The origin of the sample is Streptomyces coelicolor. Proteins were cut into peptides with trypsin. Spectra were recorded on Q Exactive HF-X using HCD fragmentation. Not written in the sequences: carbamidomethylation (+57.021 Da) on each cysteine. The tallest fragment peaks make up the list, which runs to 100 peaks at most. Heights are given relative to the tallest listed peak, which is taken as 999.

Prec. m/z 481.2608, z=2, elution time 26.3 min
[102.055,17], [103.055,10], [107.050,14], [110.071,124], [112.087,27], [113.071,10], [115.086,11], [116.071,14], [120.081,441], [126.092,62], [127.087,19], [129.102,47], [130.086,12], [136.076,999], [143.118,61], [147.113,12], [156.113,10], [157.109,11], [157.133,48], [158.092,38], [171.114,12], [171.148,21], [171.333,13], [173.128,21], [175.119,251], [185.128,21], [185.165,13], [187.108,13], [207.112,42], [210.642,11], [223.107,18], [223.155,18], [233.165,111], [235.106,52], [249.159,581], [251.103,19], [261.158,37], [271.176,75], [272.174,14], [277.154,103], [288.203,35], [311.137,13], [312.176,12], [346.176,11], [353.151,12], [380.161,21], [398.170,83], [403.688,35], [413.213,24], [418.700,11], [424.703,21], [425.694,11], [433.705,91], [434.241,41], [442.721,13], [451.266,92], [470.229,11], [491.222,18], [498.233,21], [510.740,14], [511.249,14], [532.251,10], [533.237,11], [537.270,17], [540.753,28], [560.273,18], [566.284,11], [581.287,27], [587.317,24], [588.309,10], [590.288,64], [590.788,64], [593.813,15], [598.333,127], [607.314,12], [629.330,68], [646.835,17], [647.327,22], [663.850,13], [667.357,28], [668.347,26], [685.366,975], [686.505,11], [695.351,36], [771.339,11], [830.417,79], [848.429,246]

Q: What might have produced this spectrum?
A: {"LYSFYIR": "confident"}

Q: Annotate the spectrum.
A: {"y1": 175.119, "y2": 288.203, "y3": 451.266, "y4": 598.333, "y5": 685.366, "y6": 848.429, "b2": 277.154, "b4": 511.249, "y1-H2O": 157.109, "y1-NH3": 158.092, "y2-NH3": 271.176, "y3-NH3": 434.241, "y5-H2O": 667.357, "y6-H2O": 830.417, "b3-H2O": 346.176, "a2": 249.159, "internal SF-CO": 207.112, "internal YS-CO": 223.107, "internal SF": 235.106, "internal YS": 251.103, "internal FY": 311.137, "internal YSF-H2O": 380.161, "internal YSF": 398.170, "immonium R-NH3": 112.087, "immonium F": 120.081, "immonium Y": 136.076}

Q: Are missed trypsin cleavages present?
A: Missed sites: 0.